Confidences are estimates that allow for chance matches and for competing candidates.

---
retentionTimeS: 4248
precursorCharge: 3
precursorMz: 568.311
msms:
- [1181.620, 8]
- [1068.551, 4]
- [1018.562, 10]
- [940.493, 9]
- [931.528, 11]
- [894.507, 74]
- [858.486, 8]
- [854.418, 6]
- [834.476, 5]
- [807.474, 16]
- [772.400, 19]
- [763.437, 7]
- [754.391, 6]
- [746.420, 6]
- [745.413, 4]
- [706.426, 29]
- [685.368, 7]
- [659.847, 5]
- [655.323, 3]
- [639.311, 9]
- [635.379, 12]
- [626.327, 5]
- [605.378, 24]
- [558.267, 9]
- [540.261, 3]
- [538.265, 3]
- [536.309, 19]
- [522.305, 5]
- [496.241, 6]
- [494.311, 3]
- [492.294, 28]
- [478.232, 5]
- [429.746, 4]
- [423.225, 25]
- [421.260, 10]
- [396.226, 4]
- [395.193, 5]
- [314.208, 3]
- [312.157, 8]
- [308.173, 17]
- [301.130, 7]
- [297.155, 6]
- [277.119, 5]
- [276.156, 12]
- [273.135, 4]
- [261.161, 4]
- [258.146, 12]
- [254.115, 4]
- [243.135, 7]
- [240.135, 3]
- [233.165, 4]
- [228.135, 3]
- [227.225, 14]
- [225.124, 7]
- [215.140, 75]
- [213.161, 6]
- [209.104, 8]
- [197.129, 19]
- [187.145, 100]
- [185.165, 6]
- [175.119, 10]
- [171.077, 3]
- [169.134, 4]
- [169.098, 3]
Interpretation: TLVAHYSPAQVIFEK
Probability correct: 99%
Modified residues: none
Monoisotopic mass: 1701.9090 Da
Bond coverage: 12 of 14
Protein: DNA mismatch repair protein (msh6, Q803S7)
Residues: 584-598
Order not fixed by the main ion series: T1-L2, E14-K15
Annotation:
* 169.098 = internal PA
* 185.165 = internal LV-CO
* 187.145 = a2
* 197.129 = b2-H2O
* 209.104 = internal AH
* 213.161 = internal LV
* 215.140 = b2
* 228.135 = internal QV
* 233.165 = internal IF-CO
* 258.146 = y2-H2O
* 261.161 = internal IF
* 273.135 = internal HY-CO
* 276.156 = y2
* 277.119 = internal FE
* 297.155 = internal PAQ
* 301.130 = internal HY
* 308.173 = internal VAH
* 314.208 = b3
* 396.226 = internal PAQV
* 421.260 = internal LVAH
* 423.225 = y3
* 494.311 = a5
* 522.305 = b5
* 536.309 = y4
* 635.379 = y5
* 659.847 = y11++
* 685.368 = b6
* 754.391 = b7-H2O
* 763.437 = y6
* 772.400 = b7
* 834.476 = y7
* 931.528 = y8
* 940.493 = b9
* 1018.562 = y9
* 1068.551 = b10
* 1181.620 = y10

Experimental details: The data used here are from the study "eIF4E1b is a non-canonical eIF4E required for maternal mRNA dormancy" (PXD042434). The material is from Danio rerio. Protease for the digest: trypsin. Fragmentation used: HCD.